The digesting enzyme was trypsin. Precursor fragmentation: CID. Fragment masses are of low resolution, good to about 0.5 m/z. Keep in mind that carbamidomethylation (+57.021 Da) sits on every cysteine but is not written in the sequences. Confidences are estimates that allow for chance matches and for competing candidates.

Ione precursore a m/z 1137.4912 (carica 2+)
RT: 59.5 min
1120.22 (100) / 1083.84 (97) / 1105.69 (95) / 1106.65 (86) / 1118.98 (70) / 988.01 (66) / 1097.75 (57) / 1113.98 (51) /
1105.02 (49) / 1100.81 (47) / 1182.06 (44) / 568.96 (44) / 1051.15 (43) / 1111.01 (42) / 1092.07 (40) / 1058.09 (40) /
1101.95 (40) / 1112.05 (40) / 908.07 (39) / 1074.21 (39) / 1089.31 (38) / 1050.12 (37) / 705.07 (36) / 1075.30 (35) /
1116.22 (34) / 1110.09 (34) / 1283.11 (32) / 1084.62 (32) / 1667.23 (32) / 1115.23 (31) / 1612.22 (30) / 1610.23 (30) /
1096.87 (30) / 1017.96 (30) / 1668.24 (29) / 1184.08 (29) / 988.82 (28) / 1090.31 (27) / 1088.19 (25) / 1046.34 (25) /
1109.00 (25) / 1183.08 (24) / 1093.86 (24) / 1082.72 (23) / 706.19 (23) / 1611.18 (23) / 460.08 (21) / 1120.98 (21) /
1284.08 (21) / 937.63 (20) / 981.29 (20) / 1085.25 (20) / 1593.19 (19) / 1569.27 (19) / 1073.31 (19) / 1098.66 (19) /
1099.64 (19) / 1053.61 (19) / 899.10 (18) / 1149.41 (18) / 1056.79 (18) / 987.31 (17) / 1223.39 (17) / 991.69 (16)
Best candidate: IWCFGPETTGPNM[+15.9949]VVDM[+15.9949]CK
Conf.: good
PTMs: oxidation on M13 and oxidation on M17 | Elemental formula: C97H148N24O31S4 | Calculated mass: 2272.9625 Da | Explained intensity: 20%
Peak assignments: y4 = 568.96, y10 = 1182.06, y11 = 1283.11, y14 = 1610.23, y15 = 1667.23, y16²⁺ = 908.07, b3 = 460.08, b9 = 1092.07, b10 = 1149.41, b9-H2O = 1074.21, y10 M+1 = 1183.08, y11 M+1 = 1284.08, y14 M+1 = 1611.18, y15 M+1 = 1668.24